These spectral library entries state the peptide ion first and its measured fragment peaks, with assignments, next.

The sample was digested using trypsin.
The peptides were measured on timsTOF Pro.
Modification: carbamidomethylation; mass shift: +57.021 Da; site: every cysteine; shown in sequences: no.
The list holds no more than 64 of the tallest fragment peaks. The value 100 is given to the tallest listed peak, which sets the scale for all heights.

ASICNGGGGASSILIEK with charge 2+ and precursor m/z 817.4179
x=275.079 | relInt=2
x=276.161 | relInt=2 | assignment=y2
x=368.128 | relInt=1
x=389.241 | relInt=8 | assignment=y3
x=414.185 | relInt=1 | assignment=b4-H2O
x=432.193 | relInt=4 | assignment=b4
x=457.194 | relInt=2
x=460.287 | relInt=1
x=496.245 | relInt=1
x=501.214 | relInt=2
x=502.327 | relInt=8 | assignment=y4
x=529.213 | relInt=1 | assignment=b5-NH3
x=542.317 | relInt=1
x=546.234 | relInt=7 | assignment=b5
x=563.294 | relInt=1
x=586.234 | relInt=3 | assignment=b6-NH3
x=587.288 | relInt=1
x=603.262 | relInt=3 | assignment=b6
x=614.796 | relInt=1
x=615.412 | relInt=2 | assignment=y5
x=623.309 | relInt=2
x=625.333 | relInt=2
x=643.252 | relInt=2 | assignment=b7-NH3
x=672.837 | relInt=2 | assignment=y14-H2O²⁺
x=686.300 | relInt=1
x=695.826 | relInt=1
x=700.273 | relInt=2 | assignment=b8-NH3
x=702.360 | relInt=1
x=711.331 | relInt=2
x=718.306 | relInt=1
x=726.343 | relInt=1
x=728.555 | relInt=2
x=729.874 | relInt=2 | assignment=y15-NH3²⁺
x=746.703 | relInt=2
x=757.420 | relInt=2
x=773.316 | relInt=3
x=776.854 | relInt=3
x=778.359 | relInt=4
x=786.883 | relInt=1
x=789.477 | relInt=7 | assignment=y7
x=794.898 | relInt=1
x=797.398 | relInt=2
x=808.418 | relInt=6 | assignment=parent-H2O²⁺
x=808.914 | relInt=8 | assignment=parent-NH3²⁺
x=809.411 | relInt=11 | assignment=parent-NH3²⁺ iso1
x=828.347 | relInt=1 | assignment=b10-NH3
x=917.541 | relInt=7 | assignment=y9
x=974.563 | relInt=7 | assignment=y10
x=975.506 | relInt=1
x=1031.578 | relInt=10 | assignment=y11
x=1088.608 | relInt=9 | assignment=y12
x=1121.560 | relInt=1
x=1132.494 | relInt=2
x=1202.643 | relInt=9 | assignment=y13
x=1362.680 | relInt=31 | assignment=y14
x=1451.844 | relInt=3
x=1475.758 | relInt=18 | assignment=y15
x=1486.775 | relInt=2
x=1555.780 | relInt=3
x=1562.791 | relInt=8 | assignment=y16
x=1616.632 | relInt=2
x=1633.664 | relInt=4
x=1633.721 | relInt=6
x=1633.830 | relInt=100 | assignment=parent
Estimated confidence: 99%

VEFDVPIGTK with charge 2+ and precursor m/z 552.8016
x=201.126 | relInt=3 | assignment=a2
x=229.109 | relInt=2
x=243.138 | relInt=2
x=248.162 | relInt=3 | assignment=y2
x=249.549 | relInt=2
x=305.184 | relInt=14 | assignment=y3
x=305.203 | relInt=2
x=342.650 | relInt=2
x=351.204 | relInt=3
x=362.178 | relInt=4
x=369.212 | relInt=7 | assignment=int PIGT
x=370.077 | relInt=2
x=372.198 | relInt=2
x=374.139 | relInt=3
x=376.189 | relInt=4 | assignment=b3
x=385.101 | relInt=2
x=387.246 | relInt=2
x=392.148 | relInt=9 | assignment=int EFD
x=397.658 | relInt=2
x=403.141 | relInt=2
x=405.209 | relInt=3
x=411.133 | relInt=2
x=413.699 | relInt=2
x=418.274 | relInt=4
x=419.265 | relInt=2
x=430.233 | relInt=3 | assignment=y8-NH3²⁺
x=442.694 | relInt=3
x=451.276 | relInt=2
x=457.209 | relInt=2
x=459.224 | relInt=7 | assignment=int FDVP
x=473.242 | relInt=2
x=485.177 | relInt=2
x=491.215 | relInt=2 | assignment=b4
x=497.308 | relInt=8 | assignment=y5-H2O
x=499.167 | relInt=4
x=500.200 | relInt=2
x=515.294 | relInt=8
x=515.319 | relInt=100 | assignment=y5
x=521.677 | relInt=2
x=523.239 | relInt=2
x=530.729 | relInt=2
x=532.225 | relInt=2
x=545.260 | relInt=2
x=545.318 | relInt=2
x=572.312 | relInt=3
x=590.270 | relInt=3
x=614.365 | relInt=2
x=614.388 | relInt=34 | assignment=y6
x=614.419 | relInt=3
x=616.432 | relInt=2
x=646.340 | relInt=2
x=651.308 | relInt=2
x=689.265 | relInt=2
x=701.344 | relInt=4
x=729.415 | relInt=46 | assignment=y7
x=822.402 | relInt=4
x=858.470 | relInt=4 | assignment=y8-H2O
x=876.453 | relInt=6
x=876.483 | relInt=76 | assignment=y8
x=987.504 | relInt=2
x=987.533 | relInt=2
x=988.519 | relInt=2
x=1005.526 | relInt=17 | assignment=y9
x=1006.505 | relInt=2
Estimated confidence: 99%

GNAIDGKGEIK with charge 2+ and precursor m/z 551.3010
x=169.268 | relInt=4
x=222.164 | relInt=4
x=243.113 | relInt=16 | assignment=b3
x=256.153 | relInt=4
x=260.203 | relInt=5 | assignment=y2
x=261.176 | relInt=7
x=281.129 | relInt=5
x=283.141 | relInt=4
x=301.085 | relInt=6
x=301.156 | relInt=8
x=311.171 | relInt=13
x=315.169 | relInt=9 | assignment=int KGE
x=315.178 | relInt=6
x=322.152 | relInt=6
x=323.176 | relInt=7
x=342.688 | relInt=4
x=364.855 | relInt=4
x=365.199 | relInt=4 | assignment=y7-NH3²⁺
x=373.709 | relInt=7 | assignment=y7²⁺
x=375.698 | relInt=4
x=446.262 | relInt=23 | assignment=y4
x=459.222 | relInt=7
x=470.261 | relInt=6
x=471.241 | relInt=4
x=485.273 | relInt=13
x=486.248 | relInt=5
x=487.216 | relInt=34
x=519.776 | relInt=4
x=524.287 | relInt=4
x=528.240 | relInt=4 | assignment=b6
x=556.339 | relInt=4
x=565.262 | relInt=4
x=572.307 | relInt=12
x=574.359 | relInt=4 | assignment=y5
x=582.288 | relInt=10
x=600.305 | relInt=35
x=610.279 | relInt=5
x=631.345 | relInt=4
x=631.381 | relInt=45 | assignment=y6
x=633.331 | relInt=4
x=671.345 | relInt=7
x=673.345 | relInt=5
x=713.389 | relInt=13
x=728.350 | relInt=4
x=728.386 | relInt=20
x=746.337 | relInt=6
x=746.408 | relInt=100 | assignment=y7
x=750.404 | relInt=14
x=752.413 | relInt=4
x=756.382 | relInt=4
x=756.424 | relInt=4
x=784.419 | relInt=4
x=803.435 | relInt=10
x=805.443 | relInt=5
x=814.411 | relInt=11
x=830.428 | relInt=5
x=841.477 | relInt=8 | assignment=y8-H2O
x=843.412 | relInt=10
x=847.455 | relInt=29
x=859.495 | relInt=46 | assignment=y8
x=890.465 | relInt=7
x=912.523 | relInt=12 | assignment=y9-H2O
x=930.530 | relInt=28 | assignment=y9
x=1085.579 | relInt=10
Estimated confidence: 99%